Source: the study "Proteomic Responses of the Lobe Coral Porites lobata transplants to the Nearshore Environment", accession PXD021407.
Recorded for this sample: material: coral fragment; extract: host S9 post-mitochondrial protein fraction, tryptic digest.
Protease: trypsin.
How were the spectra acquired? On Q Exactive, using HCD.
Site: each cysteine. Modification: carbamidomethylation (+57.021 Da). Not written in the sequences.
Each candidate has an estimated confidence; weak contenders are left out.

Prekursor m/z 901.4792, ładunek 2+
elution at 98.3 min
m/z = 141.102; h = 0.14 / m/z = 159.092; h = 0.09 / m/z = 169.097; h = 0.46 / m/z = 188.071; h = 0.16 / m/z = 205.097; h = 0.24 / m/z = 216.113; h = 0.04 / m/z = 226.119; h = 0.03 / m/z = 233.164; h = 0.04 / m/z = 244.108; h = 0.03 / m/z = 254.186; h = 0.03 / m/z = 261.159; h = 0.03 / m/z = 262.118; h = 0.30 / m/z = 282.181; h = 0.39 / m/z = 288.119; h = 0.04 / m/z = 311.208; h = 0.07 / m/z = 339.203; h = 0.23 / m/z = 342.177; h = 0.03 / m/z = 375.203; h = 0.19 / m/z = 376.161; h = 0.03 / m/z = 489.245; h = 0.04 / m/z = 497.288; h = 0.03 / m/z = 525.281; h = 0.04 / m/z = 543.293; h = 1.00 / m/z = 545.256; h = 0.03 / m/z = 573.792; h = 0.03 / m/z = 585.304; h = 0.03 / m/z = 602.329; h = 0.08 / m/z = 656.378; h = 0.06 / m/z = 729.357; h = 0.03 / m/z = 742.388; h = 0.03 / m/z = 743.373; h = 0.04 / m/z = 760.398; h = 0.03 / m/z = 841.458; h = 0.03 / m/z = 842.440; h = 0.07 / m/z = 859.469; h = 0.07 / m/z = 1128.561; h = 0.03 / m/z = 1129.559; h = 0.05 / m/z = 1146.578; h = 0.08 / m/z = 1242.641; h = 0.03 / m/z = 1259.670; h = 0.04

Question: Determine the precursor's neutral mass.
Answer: 1800.944 Da, from (m/z − 1.00728) × 2.

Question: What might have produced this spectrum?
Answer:
1. LFNNLSAVSEAIPALGW (prob. 99%)

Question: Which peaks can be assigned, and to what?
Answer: 543.293 y5 | 169.097 internal PA | 282.181 internal AIP | 262.118 y2 | 205.097 y1 | 339.203 internal PALG | 375.203 b3 | 141.102 internal PA-28 | 159.092 imm(W) | 602.329 b5 | 1146.578 b11 | 842.440 b8-17 | 859.469 b8 | 656.378 y6 | 1129.559 b11-17 | 1259.670 b12 | 743.373 b7-17 | 288.119 internal SEA | 233.164 a2 | 489.245 b4 | 244.108 y2-18 | 1128.561 b11-18 | 585.304 b5-17 | 742.388 b7-18 | 1242.641 b12-17 | 376.161 internal FNN | 760.398 b7 | 342.177 internal NNL | 261.159 b2 | 841.458 b8-18

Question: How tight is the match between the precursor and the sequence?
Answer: Calculated m/z 901.4778 implies an error of +1.6 ppm.

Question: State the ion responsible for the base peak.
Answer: m/z 543.293 is identified as y5, representing the last 5 residues (PALGW), charge 1+.

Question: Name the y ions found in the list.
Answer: y1, y2, y5 and y6.